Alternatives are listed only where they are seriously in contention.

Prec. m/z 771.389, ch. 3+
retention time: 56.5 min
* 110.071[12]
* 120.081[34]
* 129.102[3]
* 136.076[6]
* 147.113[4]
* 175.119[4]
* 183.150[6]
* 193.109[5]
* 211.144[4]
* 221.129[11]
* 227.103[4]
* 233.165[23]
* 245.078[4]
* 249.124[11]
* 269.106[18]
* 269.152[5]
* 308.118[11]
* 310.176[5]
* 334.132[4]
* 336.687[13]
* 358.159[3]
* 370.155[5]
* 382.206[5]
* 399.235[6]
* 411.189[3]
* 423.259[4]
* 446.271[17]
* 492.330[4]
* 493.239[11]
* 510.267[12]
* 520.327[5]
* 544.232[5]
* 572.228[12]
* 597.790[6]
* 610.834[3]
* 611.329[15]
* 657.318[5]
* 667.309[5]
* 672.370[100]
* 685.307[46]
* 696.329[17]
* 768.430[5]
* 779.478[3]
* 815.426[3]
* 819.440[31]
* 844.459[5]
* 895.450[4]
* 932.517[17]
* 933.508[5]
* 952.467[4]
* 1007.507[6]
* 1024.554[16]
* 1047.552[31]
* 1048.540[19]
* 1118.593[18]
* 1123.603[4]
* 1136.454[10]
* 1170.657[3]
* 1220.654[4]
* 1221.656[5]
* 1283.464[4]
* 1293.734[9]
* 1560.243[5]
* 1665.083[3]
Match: HM(ox)TWIPLGNQADLFPEGTIR [0.65]; else HMTW(ox)IPLGNQADLFPEGTIR [0.35]
Positional isomers that this scan does not fully resolve.
Organism: Homo sapiens
Ions assigned for the leading candidate: 110.071 immonium H; 120.081 immonium F; 175.119 y1; 183.150 internal IP-CO; 211.144 internal IP; 227.103 internal PE; 336.687 y6++; 358.159 a3; 382.206 internal PLGN; 446.271 y4; 510.267 internal PLGNQ; 544.232 a4; 572.228 b4; 597.790 b10++; 657.318 a5; 667.309 b5-H2O; 672.370 y6; 685.307 b5; 819.440 y7; 895.450 b7; 932.517 y8; 952.467 b8; 1047.552 y9; 1118.593 y10

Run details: Species of origin: Homo sapiens. For digestion, trypsin was used. Fragmented by HCD.